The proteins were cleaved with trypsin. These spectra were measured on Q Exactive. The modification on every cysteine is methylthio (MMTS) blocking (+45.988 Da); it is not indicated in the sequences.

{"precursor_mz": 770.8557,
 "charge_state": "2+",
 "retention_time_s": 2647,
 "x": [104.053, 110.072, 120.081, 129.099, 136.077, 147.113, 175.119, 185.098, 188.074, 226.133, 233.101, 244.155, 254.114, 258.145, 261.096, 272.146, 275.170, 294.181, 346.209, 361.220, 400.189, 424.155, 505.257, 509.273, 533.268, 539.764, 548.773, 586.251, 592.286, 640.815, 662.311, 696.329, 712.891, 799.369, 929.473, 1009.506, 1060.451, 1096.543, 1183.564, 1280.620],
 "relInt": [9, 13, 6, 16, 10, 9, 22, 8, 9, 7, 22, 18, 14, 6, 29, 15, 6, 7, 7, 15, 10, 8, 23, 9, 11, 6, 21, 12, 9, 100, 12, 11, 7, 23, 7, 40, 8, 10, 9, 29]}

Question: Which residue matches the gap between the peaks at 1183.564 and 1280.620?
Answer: A gap of 97.056 fits proline (P), residue mass 97.053.

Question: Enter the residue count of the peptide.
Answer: A total of 14 residues.

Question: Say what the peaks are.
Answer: 175.119 -> y1; 361.220 -> y3; 533.268 -> y5; 662.311 -> y6; 799.369 -> y7; 400.189 -> y7++; 1009.506 -> y9; 505.257 -> y9++; 1096.543 -> y10; 548.773 -> y10++; 1183.564 -> y11; 592.286 -> y11++; 1280.620 -> y12; 640.815 -> y12++; 539.764 -> y10-H2O++; 696.329 -> y13-H2O++; 104.053 -> imm. M; 110.072 -> imm. H

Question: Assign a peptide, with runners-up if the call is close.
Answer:
- MEPSSPLHEGDSVR (confidence 0.99)

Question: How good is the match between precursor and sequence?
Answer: Calc. m/z 770.8567, error -1.2 ppm.